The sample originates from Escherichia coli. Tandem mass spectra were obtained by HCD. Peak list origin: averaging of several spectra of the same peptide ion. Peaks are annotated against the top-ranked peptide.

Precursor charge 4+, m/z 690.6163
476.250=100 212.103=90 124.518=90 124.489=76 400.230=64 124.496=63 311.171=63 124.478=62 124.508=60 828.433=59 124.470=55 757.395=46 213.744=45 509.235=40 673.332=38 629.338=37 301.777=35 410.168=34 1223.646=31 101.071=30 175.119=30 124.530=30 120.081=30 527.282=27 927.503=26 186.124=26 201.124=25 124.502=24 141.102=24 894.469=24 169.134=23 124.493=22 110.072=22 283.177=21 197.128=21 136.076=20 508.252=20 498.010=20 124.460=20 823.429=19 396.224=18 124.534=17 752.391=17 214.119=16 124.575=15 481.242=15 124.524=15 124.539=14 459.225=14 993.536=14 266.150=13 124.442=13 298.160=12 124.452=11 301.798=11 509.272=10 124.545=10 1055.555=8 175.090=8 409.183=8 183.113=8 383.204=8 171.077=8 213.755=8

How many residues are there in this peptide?
The peptide is 27 residues long.

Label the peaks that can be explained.
175.119  y_1
400.230  y_3
629.338  y_5
757.395  y_6
828.433  y_7
927.503  y_8
1055.555  y_9
1223.646  y_11
197.128  b_2
527.282  b_5
752.391  b_7
823.429  b_8
894.469  b_9
993.536  b_10
383.204  y_3-NH3
509.272  b_5-H2O
169.134  a_2
311.171  int(AAPA)
396.224  int(PAQV)
101.071  immonium Q

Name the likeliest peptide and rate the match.
PVTQTPQAAVTSNVAAPAQVAQTQPQR (prob. 99%)

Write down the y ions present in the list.
y1, y3, y5, y6, y7, y8, y9 and y11.

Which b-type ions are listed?
b2, b5, b7, b8, b9 and b10.